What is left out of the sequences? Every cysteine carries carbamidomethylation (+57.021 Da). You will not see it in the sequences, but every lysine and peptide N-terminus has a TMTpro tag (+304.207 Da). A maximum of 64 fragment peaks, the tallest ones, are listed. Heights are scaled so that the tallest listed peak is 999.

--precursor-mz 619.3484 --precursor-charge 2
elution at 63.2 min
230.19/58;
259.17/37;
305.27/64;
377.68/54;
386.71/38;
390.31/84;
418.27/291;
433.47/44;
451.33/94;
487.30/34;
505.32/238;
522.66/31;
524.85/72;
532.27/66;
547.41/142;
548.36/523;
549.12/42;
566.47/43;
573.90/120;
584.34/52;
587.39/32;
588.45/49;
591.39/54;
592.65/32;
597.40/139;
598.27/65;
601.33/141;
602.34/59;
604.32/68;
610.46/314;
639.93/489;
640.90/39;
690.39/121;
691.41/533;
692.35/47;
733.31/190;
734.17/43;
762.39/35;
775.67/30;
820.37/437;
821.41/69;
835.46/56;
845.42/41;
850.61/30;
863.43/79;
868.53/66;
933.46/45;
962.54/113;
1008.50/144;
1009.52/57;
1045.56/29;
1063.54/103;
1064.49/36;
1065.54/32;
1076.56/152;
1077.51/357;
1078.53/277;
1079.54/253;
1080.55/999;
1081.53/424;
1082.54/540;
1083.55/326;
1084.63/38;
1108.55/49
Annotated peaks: 259.17 = y(2)-NH3, 390.31 = a(1), 418.27 = b(1), 487.30 = b(2)-H2O, 505.32 = b(2), 584.34 = b(3)-H2O, 602.34 = b(3), 610.46 = p-H2O 2+, 733.31 = y(6), 734.17 = y(6) iso1, 762.39 = b(4), 820.37 = y(7), 821.41 = y(7) iso1, 835.46 = a(5), 845.42 = b(5)-H2O, 863.43 = b(5), 962.54 = b(6), 1045.56 = b(7)-H2O, 1063.54 = b(7), 1064.49 = b(7) iso1
Candidates, best first:
* LSPCTVTR (confidence 0.99)
PTMs: only the fixed ones
Precursor mass error: +0.1 ppm
Share of listed intensity explained: 25%
Bond coverage: 7 of 7
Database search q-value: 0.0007
From protein: Mediator of RNA polymerase II transcription subunit 16 (MED16, Q9Y2X0)
Species: Homo sapiens
Measured neutral mass: 1236.682 Da

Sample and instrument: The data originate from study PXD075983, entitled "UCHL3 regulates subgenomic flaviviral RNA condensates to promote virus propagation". Derived from Homo sapiens. Experimental condition: strain: HEK293; material: streptavidin pulldown of cell lysate; extract: biotinylated proteins (BASU proximity labelling, streptavidin enrichment); mixed conditions: ZIKV sfRNA-BoxB or control RNA motif, Zika virus or mock infection. Digestion protease: trypsin. Data were collected with CID fragmentation on Q Exactive HF. Fragments were measured at unit resolution, so match them within 0.5 m/z.